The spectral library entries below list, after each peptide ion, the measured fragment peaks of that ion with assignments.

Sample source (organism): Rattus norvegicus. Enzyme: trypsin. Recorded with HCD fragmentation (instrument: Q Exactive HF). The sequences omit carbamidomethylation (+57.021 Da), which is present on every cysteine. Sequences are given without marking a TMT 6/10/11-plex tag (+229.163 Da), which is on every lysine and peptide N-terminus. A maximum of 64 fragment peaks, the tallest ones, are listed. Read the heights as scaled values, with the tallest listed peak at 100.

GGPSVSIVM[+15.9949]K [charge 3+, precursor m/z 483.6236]
101.0714/8.4
110.0718/52.3
112.0871/7.9
115.0869/6.9
120.0812/38.0
136.0759/44.2
158.0929/13.0
166.0860/6.3
169.0967/7.0
173.1283/11.7
175.1192/47.7
201.1232/6.4
217.3395/10.7
217.4906/9.2
217.5138/16.2
226.1192/13.2
230.1709/69.1 <intact tag>
237.1685/8.2
239.5618/10.8
248.1811/24.4
262.1591/6.5 <y2 2+>
279.6932/7.3 <y3-CH4SO 2+>
288.2027/8.6
311.6950/12.4 <y3 2+>
343.2531/9.2
344.2126/11.5 <b2>
348.6960/17.8
376.2760/100.0 <y1>
397.7211/8.5
412.2719/6.2
452.2847/10.8 <y6-H2O 2+>
459.3156/43.0 <y2-CH4SO>
461.7532/20.2
473.3304/46.0
510.2900/16.5 <b4-H2O>
516.2980/8.5
517.2981/10.4
523.3119/47.9 <y2>
528.2989/39.2 <b4>
530.3107/6.4
531.2864/7.4
539.3380/10.7
558.3837/40.7 <y3-CH4SO>
573.3172/23.5
591.9844/7.0
599.3693/10.7 <a5>
622.3824/30.8 <y3>
627.3676/26.1 <b5>
629.3804/18.9
647.3611/13.7
664.3624/15.2
686.4006/10.4 <a6>
694.3549/7.6
696.3890/49.5 <b6-H2O>
714.3983/64.9 <b6>
737.3805/7.9
741.4134/6.4
742.4545/9.5
792.4114/8.6
808.4116/14.7
809.4193/20.4
810.4114/21.5
827.4891/16.4 <b7>
843.4693/11.5
Assignment confidence: near certain, 99%

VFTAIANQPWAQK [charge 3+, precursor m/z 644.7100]
101.0716/11.7 <immonium Q>
102.0553/7.9
120.0814/9.1 <immonium F>
125.0713/9.9
132.0776/9.1
136.0757/4.6
159.0916/10.2 <immonium W>
175.1190/5.2
186.0877/14.3 <internal-AN>
226.0827/7.2
230.1707/40.4 <intact tag>
243.1097/8.0 <internal-NQ>
256.1451/21.5 <internal-PW-CO>
284.1396/24.4 <internal-PW>
297.1202/8.3
301.2445/6.8 <a1>
302.1185/5.2
304.3034/5.7
311.1722/5.4
314.1459/5.1 <internal-ANQ>
315.6945/3.8
329.2387/15.7 <b1>
343.2555/3.9
355.1772/5.3 <internal-PWA>
376.2760/59.4 <y1>
381.2382/9.2
395.1744/3.9
429.7574/17.4 <y5 2+>
458.2819/13.7
475.3430/8.5
476.3035/9.3 <b2>
486.3263/4.6 <y2-H2O>
487.3120/8.7 <y2-NH3>
504.3358/49.4 <y2>
516.2943/5.9
537.8131/7.4
558.3492/5.8 <y3-NH3>
559.3428/7.3 <b3-H2O>
571.3746/4.3
575.3719/75.0 <y3>
577.3577/24.7 <b3>
586.3410/10.9
593.3842/17.6
604.3846/7.0
620.3978/6.7 <a4>
630.3851/8.0 <b4-H2O>
648.3936/100.0 <b4>
679.3529/17.9
705.4359/5.7
715.3815/14.3
733.4816/5.6 <a5>
744.4419/4.1
761.4724/85.9 <b5>
792.4354/5.1
806.4858/6.0
832.5143/43.8 <b6>
844.4264/19.5
858.5061/72.7 <y5>
946.5562/15.8 <b7>
963.5822/6.1
993.5077/9.9
1057.5914/6.8 <b8-NH3>
1074.6215/10.5 <b8>
1132.6885/7.4
Assignment confidence: near certain, 99%

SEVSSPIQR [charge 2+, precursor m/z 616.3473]
101.0718/15.4 <immonium Q>
110.0720/14.4
112.0875/10.5 <immonium R-NH3>
116.0712/7.8
158.0930/8.4 <y1-NH3>
173.1497/9.9
175.1192/79.0 <y1>
216.6284/14.8
216.6669/23.6
217.2788/16.9
217.3009/23.1
217.3213/8.2
230.1157/15.8
230.1707/100.0 <intact tag>
248.1813/37.9
286.1511/26.2 <y2-NH3>
289.2072/7.9 <a1>
301.1529/11.9
301.2076/8.9
304.2963/8.9
317.2031/30.7 <b1>
358.2281/7.6
376.2789/13.3
390.2552/8.6
418.2506/23.2 <a2>
446.2454/18.0 <b2>
496.2896/9.6 <y4-NH3>
503.2678/20.0
513.3173/8.0 <y4>
519.3010/23.1
535.3640/8.3
545.3197/11.7 <b3>
547.2936/34.1
550.3417/21.0
572.3585/8.7
583.8484/14.3
584.3356/22.6
588.3179/33.4
595.3281/7.9
601.3447/12.5
606.8298/9.4
607.3420/14.0 <parent-H2O 2+>
607.8423/15.5 <parent-NH3 2+>
608.3361/8.6
632.3481/13.0 <b4>
687.3807/15.9 <y6>
692.8907/12.5
701.3702/17.3 <b5-H2O>
719.3793/36.3 <b5>
720.3719/8.7
770.4193/8.6
786.4387/19.8 <y7>
799.4186/8.7
809.9375/9.1
845.4583/10.8
848.3969/11.0
929.5122/21.6 <b7>
1002.5294/14.7
1016.4872/10.0
1057.5620/15.1 <b8>
1059.5583/9.0
1073.5640/27.7
1074.5656/52.4
1078.5612/9.9
Assignment confidence: near certain, 99%

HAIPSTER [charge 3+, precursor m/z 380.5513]
107.0496/5.4
110.0718/100.0 <immonium H>
112.0871/5.1 <immonium R-NH3>
115.0871/3.3
120.0810/4.6
136.0759/22.6
158.0928/5.6 <y1-NH3>
159.1129/4.5
175.1192/27.3 <y1>
185.0920/3.8
187.1077/3.5
195.0897/19.8
217.9575/9.8
230.1706/40.2 <intact tag>
245.1245/7.3
248.1809/8.2
262.1505/5.0
262.1819/8.3
269.1535/6.7
276.1459/13.4
277.6663/18.9
291.6631/12.1
294.1565/23.7
294.1896/3.7
295.1516/11.1 <y5 2+>
312.1783/4.8
317.2029/11.8
326.1760/8.9
330.2707/3.7
334.1840/5.2
334.2300/5.5
335.1796/10.9
340.6957/4.3
358.2097/3.6
361.7100/6.1
367.2286/17.1 <b1>
369.8747/4.4
375.2355/21.2
375.5507/15.5
376.2793/12.0
384.6961/6.6
405.2107/3.2 <y3>
414.2914/3.3
417.2672/6.9
427.2516/5.1
429.2257/3.2
438.2679/32.2 <b2>
444.2568/3.8
445.2616/38.2
457.2195/9.6
473.2929/7.3
474.3059/21.7
490.3201/14.8
492.2405/10.9 <y4>
501.2876/3.2
526.2399/6.8
543.3253/4.0
551.3511/5.0 <b3>
561.3366/32.4
570.3445/3.4
571.2635/3.4
572.2593/3.9
587.3713/4.1
589.2936/25.5 <y5>
Assignment confidence: near certain, 99%

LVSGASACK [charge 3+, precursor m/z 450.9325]
101.0712/2.8
110.0718/82.9
120.0811/13.7
133.0426/3.9 <immonium C(cam)>
136.0759/7.1
158.0923/3.9
175.1195/9.2
181.0607/3.1
217.1300/7.0
217.1570/4.1
223.1557/11.6
230.1709/24.6 <intact tag>
240.0984/7.1
248.1813/18.3
251.1503/9.7
268.6560/3.8 <y2 2+>
311.1713/4.0
339.1660/4.2
340.1700/4.4
343.2554/6.1 <b1>
346.2230/3.3
376.2761/53.3 <y1>
393.7175/6.6
402.2164/6.3
414.2535/4.0
417.7562/15.6
418.2578/100.0
441.2566/4.4
442.3223/3.0 <b2>
447.3137/13.4
462.3315/5.4
463.3345/6.7
473.3286/3.2
487.3039/4.5
489.3627/6.5
490.3203/3.2
491.3176/3.1
504.3356/8.1
513.3276/7.3
519.2974/2.9
519.8036/6.2
529.3525/3.0 <b3>
536.3076/17.3 <y2>
537.3040/4.5
539.3409/8.3
560.3909/2.9
561.3969/3.9
565.2808/6.0
586.3779/9.6 <b4>
588.3329/5.6
607.3436/5.4 <y3>
620.3484/5.7
626.4051/3.4
629.4158/3.2 <a5>
651.4060/2.8
652.4243/11.8
657.4131/7.9 <b5>
677.3697/30.1
689.3885/4.4
726.4360/6.3 <b6-H2O>
742.3813/3.5
743.3813/3.8
744.4507/6.2 <b6>
765.5136/4.5
Assignment confidence: near certain, 99%